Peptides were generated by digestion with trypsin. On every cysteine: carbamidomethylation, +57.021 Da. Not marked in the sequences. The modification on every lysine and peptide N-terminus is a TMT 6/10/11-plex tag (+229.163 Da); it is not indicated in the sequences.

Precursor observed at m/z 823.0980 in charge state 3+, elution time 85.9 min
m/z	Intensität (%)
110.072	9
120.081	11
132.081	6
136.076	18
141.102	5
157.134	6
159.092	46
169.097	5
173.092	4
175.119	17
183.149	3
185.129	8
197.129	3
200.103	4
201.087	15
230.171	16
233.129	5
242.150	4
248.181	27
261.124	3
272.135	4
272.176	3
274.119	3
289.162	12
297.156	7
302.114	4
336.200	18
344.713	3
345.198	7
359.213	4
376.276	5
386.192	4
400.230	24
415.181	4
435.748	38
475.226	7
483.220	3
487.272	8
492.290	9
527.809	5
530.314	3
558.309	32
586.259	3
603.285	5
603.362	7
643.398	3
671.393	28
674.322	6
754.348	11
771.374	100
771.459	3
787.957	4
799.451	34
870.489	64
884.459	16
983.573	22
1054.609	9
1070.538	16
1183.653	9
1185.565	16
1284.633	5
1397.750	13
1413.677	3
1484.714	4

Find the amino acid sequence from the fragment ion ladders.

With m/z 823.0980 and charge 3+, the precursor has a neutral mass of 2466.272 Da.

y series, C-terminal end first, starting from the mass of water plus a proton (19.018):
y1 175.119: +156.101 = R
y2 289.162: +114.043 = N
y ion 475.226: +186.064 = a mass that would fit W, or A + D, or E + G
y ion 603.285: +128.059 = Q
y ion 674.322: +71.037 = A
y ion 771.374: +97.052 = P
y ion 884.459: +113.085 = L/I
y ion 1070.538: +186.079 = W
y ion 1185.565: +115.027 = D
y ion 1284.633: +99.068 = V
y ion 1413.677: +129.044 = E
y ion 1484.714: +71.037 = A
Interval from the last y ion to the full peptide (MH+): 982.57 = a gap that this step does not resolve

The b-ion series, read from the N-terminus, with a start of 1.007 (one proton):
b1 359.213: +358.206 = E with the terminal +229.16
b2 487.272: +128.059 = Q
b3 558.309: +71.037 = A
b4 671.393: +113.084 = L/I
b5 799.451: +128.058 = Q
b6 870.489: +71.038 = A
b7 983.573: +113.084 = L/I
b8 1054.609: +71.036 = A
b9 1183.653: +129.044 = E
b11 1397.750: +214.097 = a mass that would fit D + V

Sequence with mass gaps: EQALQALAEVDWLPAQ[186.064]NR. L is written for L/I.

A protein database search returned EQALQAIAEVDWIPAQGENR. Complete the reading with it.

186.064: GE, 186.064 by calculation
Calculated mass 2466.271 Da; observed 2466.272 Da.

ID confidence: 99%
Ion assignments: [(175.12, "y1"), (289.16, "y2"), (475.23, "y4"), (603.29, "y5"), (674.32, "y6"), (771.37, "y7"), (386.19, "y7(2+)"), (884.46, "y8"), (1070.54, "y9"), (1185.57, "y10"), (1284.63, "y11"), (1413.68, "y12"), (1484.71, "y13"), (359.21, "b1"), (487.27, "b2"), (558.31, "b3"), (671.39, "b4"), (799.45, "b5"), (870.49, "b6"), (983.57, "b7"), (1054.61, "b8"), (1183.65, "b9"), (1397.75, "b11"), (272.14, "y2-NH3"), (586.26, "y5-NH3"), (754.35, "y7-NH3"), (530.31, "a3"), (643.40, "a4"), (771.46, "a5"), (141.10, "PA-CO internal"), (157.13, "AL-CO internal"), (169.10, "PA internal"), (173.09, "AE-CO internal"), (185.13, "AL internal"), (200.10, "QA internal"), (201.09, "AE internal"), (242.15, "LQ internal"), (274.12, "DW-CO internal"), (297.16, "PAQ internal"), (302.11, "DW internal"), (415.18, "AEVD internal"), (483.22, "PAQGE internal"), (159.09, "imm(W)"), (230.17, "tag ion")]